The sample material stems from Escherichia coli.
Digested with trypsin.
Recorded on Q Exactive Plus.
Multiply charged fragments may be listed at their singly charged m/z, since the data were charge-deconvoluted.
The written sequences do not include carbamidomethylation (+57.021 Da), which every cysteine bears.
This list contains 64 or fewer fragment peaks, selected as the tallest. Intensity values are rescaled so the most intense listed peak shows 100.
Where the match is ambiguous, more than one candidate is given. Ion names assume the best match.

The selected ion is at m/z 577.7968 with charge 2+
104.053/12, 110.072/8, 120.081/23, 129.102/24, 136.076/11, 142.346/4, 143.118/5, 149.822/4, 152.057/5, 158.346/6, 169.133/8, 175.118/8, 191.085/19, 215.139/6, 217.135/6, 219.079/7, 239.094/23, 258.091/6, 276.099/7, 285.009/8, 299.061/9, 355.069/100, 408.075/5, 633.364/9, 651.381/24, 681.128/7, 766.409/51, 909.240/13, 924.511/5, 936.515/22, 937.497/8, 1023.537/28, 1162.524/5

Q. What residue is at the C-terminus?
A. R = arginine.

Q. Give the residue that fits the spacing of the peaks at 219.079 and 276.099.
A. Gap of 57.020 observed, consistent with residue mass 57.021 for glycine (G).

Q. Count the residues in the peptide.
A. Residues: 10.

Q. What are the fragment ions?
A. 175.118 (y1); 651.381 (y5); 766.409 (y6); 936.515 (y8); 1023.537 (y9); 219.079 (b2); 276.099 (b3); 633.364 (y5-H2O); 258.091 (b3-H2O); 191.085 (a2); 104.053 (imm. M); 136.076 (imm. Y)

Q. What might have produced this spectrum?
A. MSGIDSYLLR (prob. 0.99)

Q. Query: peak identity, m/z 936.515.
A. You are looking at y8 at m/z 936.515, which corresponds to the last 8 residues (GIDSYLLR), charge 1+.